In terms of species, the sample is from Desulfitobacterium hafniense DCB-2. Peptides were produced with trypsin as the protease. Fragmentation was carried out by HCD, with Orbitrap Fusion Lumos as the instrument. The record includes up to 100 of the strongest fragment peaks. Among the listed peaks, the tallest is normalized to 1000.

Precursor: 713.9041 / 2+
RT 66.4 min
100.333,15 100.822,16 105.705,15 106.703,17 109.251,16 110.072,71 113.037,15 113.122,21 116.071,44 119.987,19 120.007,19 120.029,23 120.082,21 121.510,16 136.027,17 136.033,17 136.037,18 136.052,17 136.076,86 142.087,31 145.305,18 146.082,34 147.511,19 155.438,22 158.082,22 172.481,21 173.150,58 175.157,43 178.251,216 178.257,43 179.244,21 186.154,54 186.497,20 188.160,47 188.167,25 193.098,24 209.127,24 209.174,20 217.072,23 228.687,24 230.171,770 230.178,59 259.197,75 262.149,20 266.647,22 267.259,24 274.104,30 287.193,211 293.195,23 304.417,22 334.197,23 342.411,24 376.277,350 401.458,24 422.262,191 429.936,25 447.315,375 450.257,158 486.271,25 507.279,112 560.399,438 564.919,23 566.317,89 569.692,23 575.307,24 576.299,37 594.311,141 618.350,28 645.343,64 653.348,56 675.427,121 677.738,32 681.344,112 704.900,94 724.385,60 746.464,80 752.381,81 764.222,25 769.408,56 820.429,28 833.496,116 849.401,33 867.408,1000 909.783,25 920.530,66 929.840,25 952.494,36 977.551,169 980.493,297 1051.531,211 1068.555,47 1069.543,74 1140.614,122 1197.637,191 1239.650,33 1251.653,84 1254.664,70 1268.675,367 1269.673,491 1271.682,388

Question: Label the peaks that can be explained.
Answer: 136.076 [imm Y] | 230.171 [intact tag] | 259.197 [a1] | 274.104 [internal SAD] | 287.193 [b1] | 376.277 [y1] | 422.262 [a2] | 447.315 [y2] | 450.257 [b2] | 507.279 [b3] | 560.399 [y3] | 566.317 [a4] | 576.299 [b4-H2O] | 594.311 [b4] | 653.348 [a5] | 675.427 [y4] | 681.344 [b5] | 704.900 [precursor-H2O²⁺] | 724.385 [a6] | 746.464 [y5] | 752.381 [b6] | 833.496 [y6] | 849.401 [b7-H2O] | 867.408 [b7] | 920.530 [y7] | 952.494 [a8] | 977.551 [y8] | 980.493 [b8] | 1051.531 [b9] | 1140.614 [y9]

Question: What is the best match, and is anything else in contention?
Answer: (tmt)-GYGSSADIAK(tmt)
Reliability: confident, 99%
Not ruled out: none close

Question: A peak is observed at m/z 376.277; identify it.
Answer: Ion y1 is the peak at m/z 376.277: the last residue (K), charge 1+.

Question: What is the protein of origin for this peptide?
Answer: Cobyrinate a,c-diamide synthase (cbiA, Q24Q43), residues 106 to 115.

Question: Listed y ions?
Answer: y1, y2, y3, y4, y5, y6, y7, y8 and y9.

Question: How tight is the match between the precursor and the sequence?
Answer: The calculated m/z equals 713.9007; accordingly, the error equals +4.7 ppm.